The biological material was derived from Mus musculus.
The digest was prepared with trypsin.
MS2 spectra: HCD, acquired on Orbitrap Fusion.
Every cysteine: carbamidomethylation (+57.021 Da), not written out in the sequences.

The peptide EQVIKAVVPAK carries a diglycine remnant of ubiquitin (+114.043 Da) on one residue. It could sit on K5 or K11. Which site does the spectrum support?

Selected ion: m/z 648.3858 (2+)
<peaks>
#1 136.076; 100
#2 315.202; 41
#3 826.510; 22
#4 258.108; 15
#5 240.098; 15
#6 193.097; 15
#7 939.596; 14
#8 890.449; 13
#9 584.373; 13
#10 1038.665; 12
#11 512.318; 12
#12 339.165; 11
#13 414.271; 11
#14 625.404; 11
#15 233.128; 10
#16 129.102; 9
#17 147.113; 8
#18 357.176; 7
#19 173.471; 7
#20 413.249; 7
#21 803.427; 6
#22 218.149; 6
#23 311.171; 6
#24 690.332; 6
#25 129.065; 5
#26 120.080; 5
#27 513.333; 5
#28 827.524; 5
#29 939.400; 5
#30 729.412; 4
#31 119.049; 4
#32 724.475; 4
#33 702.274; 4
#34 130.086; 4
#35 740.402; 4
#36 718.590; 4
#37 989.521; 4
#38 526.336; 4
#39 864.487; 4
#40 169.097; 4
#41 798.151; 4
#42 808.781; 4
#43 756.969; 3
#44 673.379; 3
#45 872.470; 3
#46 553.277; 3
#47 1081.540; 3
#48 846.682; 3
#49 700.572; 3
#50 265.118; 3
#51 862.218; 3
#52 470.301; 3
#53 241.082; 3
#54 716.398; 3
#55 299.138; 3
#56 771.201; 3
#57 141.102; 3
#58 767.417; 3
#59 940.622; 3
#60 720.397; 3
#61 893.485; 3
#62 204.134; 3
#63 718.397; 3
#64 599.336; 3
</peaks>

Modified at K5: EQVIK(gg)AVVPAK. Evidence: y3+ at 315.202, y4+ at 414.271 and y6+ at 584.373. Fits K5. Does not fit K11.

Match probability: 99%
Annotated peaks: 147.113 is y1+, 218.149 is y2+, 315.202 is y3+, 414.271 is y4+, 513.333 is y5+, 584.373 is y6+, 826.510 is y7+, 939.596 is y8+, 470.301 is y8++, 1038.665 is y9+, 258.108 is b2+, 357.176 is b3+, 129.102 is y1-H2O+, 130.086 is y1-NH3+, 240.098 is b2-H2O+, 241.082 is b2-NH3+, 339.165 is b3-H2O+, 864.487 is b7-H2O+, 413.249 is internal K(gg)AV, 512.318 is internal K(gg)AVV, 526.336 is internal VIK(gg)A